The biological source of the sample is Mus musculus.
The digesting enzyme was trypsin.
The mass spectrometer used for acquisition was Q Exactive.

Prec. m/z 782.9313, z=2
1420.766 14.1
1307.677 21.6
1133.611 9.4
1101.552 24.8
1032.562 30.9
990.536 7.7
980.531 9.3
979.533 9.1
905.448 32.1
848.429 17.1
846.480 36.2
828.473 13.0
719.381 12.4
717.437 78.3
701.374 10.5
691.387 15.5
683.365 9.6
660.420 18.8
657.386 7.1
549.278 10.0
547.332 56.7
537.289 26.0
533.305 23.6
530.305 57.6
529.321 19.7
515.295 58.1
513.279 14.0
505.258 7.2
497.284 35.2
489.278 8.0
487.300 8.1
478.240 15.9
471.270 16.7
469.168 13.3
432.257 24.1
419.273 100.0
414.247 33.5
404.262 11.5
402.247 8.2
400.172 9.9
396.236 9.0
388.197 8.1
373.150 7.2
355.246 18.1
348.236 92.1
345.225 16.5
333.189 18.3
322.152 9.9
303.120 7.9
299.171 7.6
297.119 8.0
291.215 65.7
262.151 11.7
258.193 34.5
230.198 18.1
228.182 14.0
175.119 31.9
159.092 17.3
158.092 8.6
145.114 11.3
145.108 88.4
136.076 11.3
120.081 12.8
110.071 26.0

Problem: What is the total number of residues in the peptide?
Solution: 12 residues long.

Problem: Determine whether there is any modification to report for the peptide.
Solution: Yes, as follows: an iTRAQ 4-plex tag on the N-terminus and an iTRAQ 4-plex tag on K12.

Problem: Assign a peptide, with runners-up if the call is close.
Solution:
  (+144.10)-LSSTWEGIQAGK(+144.10) - 0.99

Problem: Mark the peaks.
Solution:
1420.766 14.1 [?]
1307.677 21.6 [y11]
1133.611 9.4 [y9]
1101.552 24.8 [?]
1032.562 30.9 [y8]
990.536 7.7 [?]
980.531 9.3 [?]
979.533 9.1 [?]
905.448 32.1 [b7]
848.429 17.1 [b6]
846.480 36.2 [y7]
828.473 13.0 [y7-H2O]
719.381 12.4 [b5]
717.437 78.3 [y6]
701.374 10.5 [b5-H2O]
691.387 15.5 [a5]
683.365 9.6 [?]
660.420 18.8 [y5]
657.386 7.1 [?]
549.278 10.0 [?]
547.332 56.7 [y4]
537.289 26.0 [?]
533.305 23.6 [b4]
530.305 57.6 [y4-NH3]
529.321 19.7 [y4-H2O]
515.295 58.1 [b4-H2O]
513.279 14.0 [?]
505.258 7.2 [?]
497.284 35.2 [?]
489.278 8.0 [?]
487.300 8.1 [?]
478.240 15.9 [?]
471.270 16.7 [?]
469.168 13.3 [?]
432.257 24.1 [b3]
419.273 100.0 [y3]
414.247 33.5 [b3-H2O]
404.262 11.5 [a3]
402.247 8.2 [y3-NH3]
400.172 9.9 [?]
396.236 9.0 [?]
388.197 8.1 [?]
373.150 7.2 [int(WEG)]
355.246 18.1 [?]
348.236 92.1 [y2]
345.225 16.5 [b2]
333.189 18.3 [?]
322.152 9.9 [?]
303.120 7.9 [?]
299.171 7.6 [int(GIQ)]
297.119 8.0 [?]
291.215 65.7 [y1]
262.151 11.7 [?]
258.193 34.5 [b1]
230.198 18.1 [a1]
228.182 14.0 [?]
175.119 31.9 [?]
159.092 17.3 [imm. W]
158.092 8.6 [?]
145.114 11.3 [?]
145.108 88.4 [intact tag]
136.076 11.3 [?]
120.081 12.8 [?]
110.071 26.0 [?]

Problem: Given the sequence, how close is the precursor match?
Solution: theoretical_mz=782.9323; error=-1.3 ppm.

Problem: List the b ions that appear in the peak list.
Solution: b1, b2, b3, b4, b5, b6 and b7.

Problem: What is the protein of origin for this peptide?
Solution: Transaldolase (Taldo1, Q93092), residues 143 to 154.